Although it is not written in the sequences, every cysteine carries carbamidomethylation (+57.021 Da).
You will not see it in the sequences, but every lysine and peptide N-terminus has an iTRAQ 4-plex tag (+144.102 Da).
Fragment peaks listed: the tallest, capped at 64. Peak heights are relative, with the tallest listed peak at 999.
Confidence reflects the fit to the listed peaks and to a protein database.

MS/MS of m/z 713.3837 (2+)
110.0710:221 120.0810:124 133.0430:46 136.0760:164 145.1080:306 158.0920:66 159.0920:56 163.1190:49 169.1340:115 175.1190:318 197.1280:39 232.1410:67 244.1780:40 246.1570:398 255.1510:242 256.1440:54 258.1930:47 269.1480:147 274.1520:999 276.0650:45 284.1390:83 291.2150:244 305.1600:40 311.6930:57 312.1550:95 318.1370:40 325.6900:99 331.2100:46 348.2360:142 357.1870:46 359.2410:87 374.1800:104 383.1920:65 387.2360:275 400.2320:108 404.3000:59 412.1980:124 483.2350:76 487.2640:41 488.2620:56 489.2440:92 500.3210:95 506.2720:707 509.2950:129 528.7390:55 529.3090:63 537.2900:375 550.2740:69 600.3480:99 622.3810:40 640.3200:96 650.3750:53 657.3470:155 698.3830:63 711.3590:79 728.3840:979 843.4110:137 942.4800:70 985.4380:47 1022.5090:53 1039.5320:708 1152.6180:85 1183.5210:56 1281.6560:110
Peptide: EIPVDAPWQAR
Est. probability: 0.99
Not ruled out: none
Mods: only the fixed ones
Chemical formula: C62[13C]3H100N17[15N]O18
Calculated mass: 1424.7534 Da
Error: -0.4 ppm
Intensity explained: 57%
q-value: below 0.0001
Protein's organism: Mus musculus
Observed mass: 1424.753 Da
Peaks accounted for:
intact tag	145.1080
y1-NH3	158.0920
imm. W	159.0920
PV-CO internal	169.1340
y1	175.1190
PV internal	197.1280
y2	246.1570
PW-CO internal	256.1440
b1	274.1520
PW internal	284.1390
PVD internal	312.1550
y3-NH3	357.1870
a2	359.2410
PVDA internal	383.1920
b2	387.2360
PWQ internal	412.1980
APWQ internal	483.2350
y5-NH3	640.3200
y5	657.3470
b5	698.3830
y6-NH3	711.3590
y6	728.3840
y7	843.4110
y8	942.4800
y9-NH3	1022.5090
y9	1039.5320
y10	1152.6180

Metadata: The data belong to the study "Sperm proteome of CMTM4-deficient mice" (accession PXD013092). Sample origin: Mus musculus. Pooled sperm proteins reduced with DTT, alkylated with iodoacetamide, trypsin digested overnight, iTRAQ labelled; analysed on a Q Exactive. Sample conditions: material: sperm; itraq mix: Cmtm4 knockout and wild type. The sample was digested using trypsin. Acquisition was done on Q Exactive.